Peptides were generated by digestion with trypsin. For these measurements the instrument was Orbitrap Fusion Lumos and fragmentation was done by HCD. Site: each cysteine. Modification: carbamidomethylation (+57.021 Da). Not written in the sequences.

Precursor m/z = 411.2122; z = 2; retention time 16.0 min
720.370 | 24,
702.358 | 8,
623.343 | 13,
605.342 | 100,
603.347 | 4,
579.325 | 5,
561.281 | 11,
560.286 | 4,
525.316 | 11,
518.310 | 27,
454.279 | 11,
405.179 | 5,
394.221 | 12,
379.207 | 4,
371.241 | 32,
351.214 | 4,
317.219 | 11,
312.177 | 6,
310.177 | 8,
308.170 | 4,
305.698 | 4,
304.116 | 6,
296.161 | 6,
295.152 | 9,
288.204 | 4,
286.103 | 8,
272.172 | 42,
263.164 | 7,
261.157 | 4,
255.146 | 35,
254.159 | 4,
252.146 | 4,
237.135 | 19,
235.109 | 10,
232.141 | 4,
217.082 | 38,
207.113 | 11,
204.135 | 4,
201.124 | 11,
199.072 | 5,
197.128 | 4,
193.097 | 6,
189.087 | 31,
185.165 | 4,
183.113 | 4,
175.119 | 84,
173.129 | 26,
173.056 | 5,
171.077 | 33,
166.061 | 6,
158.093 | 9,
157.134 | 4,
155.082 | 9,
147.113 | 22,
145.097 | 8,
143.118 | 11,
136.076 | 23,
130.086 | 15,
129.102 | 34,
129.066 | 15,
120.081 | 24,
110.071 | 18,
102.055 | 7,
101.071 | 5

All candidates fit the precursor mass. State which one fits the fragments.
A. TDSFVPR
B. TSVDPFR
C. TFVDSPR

Answer: A
Matches among the b and y ions: 8 for A, 3 for B and 3 for C.

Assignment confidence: near certain, 99%
Annotation: 605.34 -> y(5) | 175.12 -> y(1) | 272.17 -> y(2) | 217.08 -> b(2) | 255.15 -> y(2)-NH3 | 371.24 -> y(3) | 189.09 -> a(2) | 518.31 -> y(4) | 120.08 -> immonium F | 720.37 -> y(6) | 207.11 -> internal SF-CO | 235.11 -> internal SF | 158.09 -> y(1)-NH3 | 702.36 -> y(6)-H2O | 286.10 -> b(3)-H2O | 304.12 -> b(3) | 199.07 -> b(2)-H2O | 197.13 -> internal VP